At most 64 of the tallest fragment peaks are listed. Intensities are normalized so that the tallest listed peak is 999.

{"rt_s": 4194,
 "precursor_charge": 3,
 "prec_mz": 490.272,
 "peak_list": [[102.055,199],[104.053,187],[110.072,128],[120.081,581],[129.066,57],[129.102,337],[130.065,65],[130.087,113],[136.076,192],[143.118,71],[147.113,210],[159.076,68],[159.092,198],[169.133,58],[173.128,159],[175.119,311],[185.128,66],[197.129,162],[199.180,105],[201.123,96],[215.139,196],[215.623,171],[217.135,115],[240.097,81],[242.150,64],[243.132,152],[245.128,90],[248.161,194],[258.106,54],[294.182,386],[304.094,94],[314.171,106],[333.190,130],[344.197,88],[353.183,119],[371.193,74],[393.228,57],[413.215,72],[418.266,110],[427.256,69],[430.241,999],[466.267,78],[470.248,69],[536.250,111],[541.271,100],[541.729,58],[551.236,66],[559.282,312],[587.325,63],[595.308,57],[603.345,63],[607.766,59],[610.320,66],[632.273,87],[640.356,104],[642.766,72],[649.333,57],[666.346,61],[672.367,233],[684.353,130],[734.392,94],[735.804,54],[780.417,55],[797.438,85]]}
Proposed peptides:
  EQLLEALIEPSAR (prob. 0.70)
  EQILEALIEPSAR (prob. 0.25)
Mass alone cannot separate the I and L versions.
Observed mass: 1467.794 Da
Labelled peaks for the leading candidate: 102.06 -> a1 | 175.12 -> y1 | 215.62 -> y4++ | 240.10 -> b2-H2O | 258.11 -> b2 | 314.17 -> int. LEA | 333.19 -> y3 | 353.18 -> b3-H2O | 371.19 -> b3 | 393.23 -> y7++ | 413.22 -> y4-NH3 | 427.26 -> int. LLEA | 430.24 -> y4 | 466.27 -> b4-H2O | 541.27 -> y5-H2O | 559.28 -> y5 | 595.31 -> b5-H2O | 666.35 -> b6-H2O | 672.37 -> y6 | 684.35 -> b6 | 780.42 -> b7-NH3 | 797.44 -> b7

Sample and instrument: The sample originates from Maribacter sp. MAR_2009_72. Sample details: strain: MAR_2009_72 (DSM 29384); material: cells; medium: HaHa_100V with 0.3 g/L casamino acids; treatment: galactose; dose: 2 g/L; time: harvest at OD600 0.25. The protease used was trypsin. Instrument = Q Exactive HF; fragmentation = HCD.